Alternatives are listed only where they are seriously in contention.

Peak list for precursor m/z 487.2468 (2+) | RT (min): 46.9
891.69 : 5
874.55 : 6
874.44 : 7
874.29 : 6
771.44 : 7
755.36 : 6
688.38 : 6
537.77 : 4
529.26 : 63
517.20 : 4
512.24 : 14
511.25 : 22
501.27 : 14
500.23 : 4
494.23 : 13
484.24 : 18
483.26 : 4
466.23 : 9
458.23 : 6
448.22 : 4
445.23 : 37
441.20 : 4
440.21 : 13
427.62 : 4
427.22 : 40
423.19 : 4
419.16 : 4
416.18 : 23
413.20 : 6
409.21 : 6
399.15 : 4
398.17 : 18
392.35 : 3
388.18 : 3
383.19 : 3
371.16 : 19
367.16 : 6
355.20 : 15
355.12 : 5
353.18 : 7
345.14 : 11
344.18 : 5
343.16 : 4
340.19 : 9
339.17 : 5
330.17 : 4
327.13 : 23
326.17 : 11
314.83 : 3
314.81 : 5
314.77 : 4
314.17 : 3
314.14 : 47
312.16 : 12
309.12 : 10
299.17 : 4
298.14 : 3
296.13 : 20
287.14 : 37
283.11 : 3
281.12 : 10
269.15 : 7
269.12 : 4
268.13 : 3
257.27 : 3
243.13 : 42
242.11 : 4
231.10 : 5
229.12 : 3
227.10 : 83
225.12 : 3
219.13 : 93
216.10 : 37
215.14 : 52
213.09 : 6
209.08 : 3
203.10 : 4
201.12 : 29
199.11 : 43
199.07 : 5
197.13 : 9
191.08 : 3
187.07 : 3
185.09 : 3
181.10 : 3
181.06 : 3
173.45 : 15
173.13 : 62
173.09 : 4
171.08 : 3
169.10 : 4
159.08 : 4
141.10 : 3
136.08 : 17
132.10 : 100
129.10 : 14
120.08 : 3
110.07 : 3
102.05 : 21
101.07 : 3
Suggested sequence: LETNAPESI [confident]
Mods: none | Calculated mass: 972.4764 Da | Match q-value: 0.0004
Annotated peaks: y1 at 132.10 | y2 at 219.13 | y4 at 445.23 | b2 at 243.13 | b3 at 344.18 | b4 at 458.23 | b5 at 529.26 | b7 at 755.36 | y2-H2O at 201.12 | y3-H2O at 330.17 | y4-H2O at 427.22 | b2-H2O at 225.12 | b3-H2O at 326.17 | b4-H2O at 440.21 | b4-NH3 at 441.20 | b5-H2O at 511.25 | b5-NH3 at 512.24 | a2 at 215.14 | a5 at 501.27 | internal TNA-H2O at 269.12 | internal TNA at 287.14 | internal PES-H2O at 296.13 | internal APE at 298.14 | internal PES at 314.14 | internal ETN-H2O at 327.13 | internal ETN at 345.14 | internal ETNA at 416.18 | Imm-E at 102.05

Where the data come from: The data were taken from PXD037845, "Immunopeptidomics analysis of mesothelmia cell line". The sample was obtained from Homo sapiens. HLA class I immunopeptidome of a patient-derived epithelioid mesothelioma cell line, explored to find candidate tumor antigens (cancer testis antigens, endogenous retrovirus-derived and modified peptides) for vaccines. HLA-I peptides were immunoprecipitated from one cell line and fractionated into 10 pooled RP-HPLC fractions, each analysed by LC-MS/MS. These peptides were analyzed without prior protease digestion. Data acquired on Orbitrap Fusion.